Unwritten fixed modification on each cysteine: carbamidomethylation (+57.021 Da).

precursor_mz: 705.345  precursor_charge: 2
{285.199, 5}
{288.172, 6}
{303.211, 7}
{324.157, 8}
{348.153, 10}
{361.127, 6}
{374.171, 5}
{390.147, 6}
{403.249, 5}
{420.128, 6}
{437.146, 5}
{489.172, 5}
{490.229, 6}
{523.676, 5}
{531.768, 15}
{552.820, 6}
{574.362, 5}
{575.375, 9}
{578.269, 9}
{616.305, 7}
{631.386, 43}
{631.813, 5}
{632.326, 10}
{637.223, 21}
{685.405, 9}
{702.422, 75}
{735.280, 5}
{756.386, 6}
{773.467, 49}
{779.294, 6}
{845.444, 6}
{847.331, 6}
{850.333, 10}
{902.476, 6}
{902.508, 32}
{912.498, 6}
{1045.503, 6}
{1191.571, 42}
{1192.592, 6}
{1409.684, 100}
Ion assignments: 303.211 = y2, 574.362 = y5, 631.386 = y6, 702.422 = y7, 773.467 = y8, 902.508 = y9, 531.768 = y10(2+), 1191.571 = y11, 631.813 = y12(2+), 348.153 = b3, 637.223 = b5, 779.294 = b7, 285.199 = y2-18, 1045.503 = y10-17, 1409.684 = p
Likeliest peptide: FAECEAAGSAIKR (0.99)
Calculated mass: 1408.6769 Da
Intensity explained: 72%
Cleavages seen: 9 of 12
Species: Schizosaccharomyces pombe
Observed mass: 1408.675 Da
Residues the ladder does not order: S9-I11, K12-R13

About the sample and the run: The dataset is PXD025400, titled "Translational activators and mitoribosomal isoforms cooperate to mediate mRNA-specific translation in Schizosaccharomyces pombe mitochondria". The sample originates from Schizosaccharomyces pombe 927. Recorded for this sample: material: mitochondria; extract: anti-cMyc immunoprecipitate. Digested with trypsin. Measured on timsTOF Pro.